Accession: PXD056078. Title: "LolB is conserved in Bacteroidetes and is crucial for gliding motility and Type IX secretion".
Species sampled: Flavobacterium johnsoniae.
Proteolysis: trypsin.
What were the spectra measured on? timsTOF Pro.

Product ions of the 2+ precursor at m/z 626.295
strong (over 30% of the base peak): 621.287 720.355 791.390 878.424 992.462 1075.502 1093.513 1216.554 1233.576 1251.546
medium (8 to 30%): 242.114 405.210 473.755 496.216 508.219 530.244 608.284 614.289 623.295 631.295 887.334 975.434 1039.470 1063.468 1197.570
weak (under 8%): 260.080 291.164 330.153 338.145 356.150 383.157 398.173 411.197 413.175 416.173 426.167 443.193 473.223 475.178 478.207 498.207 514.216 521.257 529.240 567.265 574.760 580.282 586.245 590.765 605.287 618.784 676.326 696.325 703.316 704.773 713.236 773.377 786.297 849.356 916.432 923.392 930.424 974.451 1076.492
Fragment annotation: {"291.16": "y3", "405.21": "y4", "621.29": "y6", "720.36": "y7", "791.39": "y8", "878.42": "y9", "992.46": "y10", "1093.51": "y11", "631.30": "b7", "703.32": "y7-NH3", "773.38": "y8-H2O", "974.45": "y10-H2O", "975.43": "y10-NH3", "1075.50": "y11-H2O", "1076.49": "y11-NH3", "242.11": "b3-H2O", "356.15": "b4-H2O", "443.19": "b5-H2O", "514.22": "b6-H2O", "614.29": "b7-NH3"}
Shortlist:
* GTTNSAVTDNSGK: 0.99
PTMs: none; Formula: C48H82N16O23; Theoretical neutral mass: 1250.5739 Da; Bonds covered: 8 of 12; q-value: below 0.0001; Stretches of unproven order: G1-T2, T8-D9, S11-K13